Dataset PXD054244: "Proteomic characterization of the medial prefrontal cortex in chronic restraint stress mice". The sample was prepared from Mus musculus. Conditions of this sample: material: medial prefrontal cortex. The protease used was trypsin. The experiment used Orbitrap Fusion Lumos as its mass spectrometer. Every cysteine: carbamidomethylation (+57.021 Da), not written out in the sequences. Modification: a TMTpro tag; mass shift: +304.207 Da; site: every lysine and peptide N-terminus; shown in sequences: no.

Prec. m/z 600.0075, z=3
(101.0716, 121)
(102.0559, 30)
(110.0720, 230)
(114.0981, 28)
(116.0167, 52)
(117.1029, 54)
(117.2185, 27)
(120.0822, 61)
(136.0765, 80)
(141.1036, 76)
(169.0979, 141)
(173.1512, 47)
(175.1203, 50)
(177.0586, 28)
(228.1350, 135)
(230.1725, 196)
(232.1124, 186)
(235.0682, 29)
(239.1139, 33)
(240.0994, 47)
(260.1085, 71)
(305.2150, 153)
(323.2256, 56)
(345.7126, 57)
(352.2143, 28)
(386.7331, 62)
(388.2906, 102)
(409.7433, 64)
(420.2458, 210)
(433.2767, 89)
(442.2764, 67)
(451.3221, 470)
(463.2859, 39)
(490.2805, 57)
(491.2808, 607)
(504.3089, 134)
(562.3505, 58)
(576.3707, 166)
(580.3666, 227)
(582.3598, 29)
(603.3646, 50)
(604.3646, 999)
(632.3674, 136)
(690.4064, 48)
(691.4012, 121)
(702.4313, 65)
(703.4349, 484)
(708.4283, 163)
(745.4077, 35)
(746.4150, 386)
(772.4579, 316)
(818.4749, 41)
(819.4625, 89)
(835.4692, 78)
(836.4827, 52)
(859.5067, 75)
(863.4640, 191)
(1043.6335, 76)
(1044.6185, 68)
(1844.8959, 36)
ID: DAIVCVQQEK (0.99)
Calculated mass: 1796.9952 Da
Precursor mass error: +3.1 ppm
Matched intensity: 61%
Bond coverage: 9 of 9
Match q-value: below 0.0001
Protein match: RB1-inducible coiled-coil protein 1 (Rb1cc1, Q9ESK9)
Order taken from the database: none
Assigned peaks: y1 = 451.3221; y2 = 580.3666; y3 = 708.4283; y4 = 836.4827; b1 = 420.2458; b2 = 491.2808; b3 = 604.3646; b4 = 703.4349; b5 = 863.4640; y2-H2O = 562.3505; y3-NH3 = 691.4012; y3-H2O++ = 345.7126; y4-H2O = 818.4749; y4-NH3 = 819.4625; y4-H2O++ = 409.7433; a2 = 463.2859; a3 = 576.3707; a5 = 835.4692; internal VQ = 228.1350; internal VC-CO = 232.1124; internal VC = 260.1085; imm. Q = 101.0716; imm. E = 102.0559; intact tag = 305.2150